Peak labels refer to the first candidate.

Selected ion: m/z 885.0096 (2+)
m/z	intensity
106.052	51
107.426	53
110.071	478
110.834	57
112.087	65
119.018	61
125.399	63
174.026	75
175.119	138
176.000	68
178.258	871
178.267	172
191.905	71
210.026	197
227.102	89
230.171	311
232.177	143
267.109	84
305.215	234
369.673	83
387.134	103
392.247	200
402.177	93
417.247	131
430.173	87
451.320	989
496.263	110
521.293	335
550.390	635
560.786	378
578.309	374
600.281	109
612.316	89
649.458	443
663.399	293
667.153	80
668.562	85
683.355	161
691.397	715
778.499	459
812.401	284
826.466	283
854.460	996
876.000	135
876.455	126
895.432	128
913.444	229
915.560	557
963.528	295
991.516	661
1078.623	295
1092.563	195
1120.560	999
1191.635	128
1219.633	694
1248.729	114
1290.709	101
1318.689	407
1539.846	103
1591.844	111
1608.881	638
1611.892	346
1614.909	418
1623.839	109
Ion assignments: 451.32: y1; 550.39: y2; 649.46: y3; 778.50: y4; 915.56: y5; 1078.62: y6; 1248.73: y8; 392.25: b1; 521.29: b2; 578.31: b3; 691.40: b4; 854.46: b5; 991.52: b6; 496.26: b6 2+; 1120.56: b7; 560.79: b7 2+; 1219.63: b8; 1318.69: b9; 663.40: a4; 826.47: a5; 963.53: a6; 1092.56: a7; 1191.64: a8; 1290.71: a9; 876.00: parent-H2O 2+; 267.11: internal-HE; 430.17: internal-YHE; 110.07: immonium H; 305.22: tag ion
Proposed peptide: (tmtpro)-SEGLYHEVVK(tmtpro) (prob. 0.99)
Modifications: a TMTpro tag on the N-terminus and a TMTpro tag on K10 | Calculated monoisotopic mass: 1768.0016 Da | Precursor mass error: +1.7 ppm | Matched intensity: 66% | Bond coverage: 9 of 9 | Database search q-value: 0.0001 | Organism: Mus musculus | Neutral mass: 1768.005 Da

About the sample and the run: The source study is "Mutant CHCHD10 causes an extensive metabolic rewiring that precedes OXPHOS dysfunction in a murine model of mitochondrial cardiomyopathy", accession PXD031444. Source organism: Mus musculus. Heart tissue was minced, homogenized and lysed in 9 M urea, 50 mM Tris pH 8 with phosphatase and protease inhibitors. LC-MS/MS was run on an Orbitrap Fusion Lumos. The sample: material: heart. Protease for the digest: trypsin. Instrument = Orbitrap Fusion Lumos; fragmentation = HCD.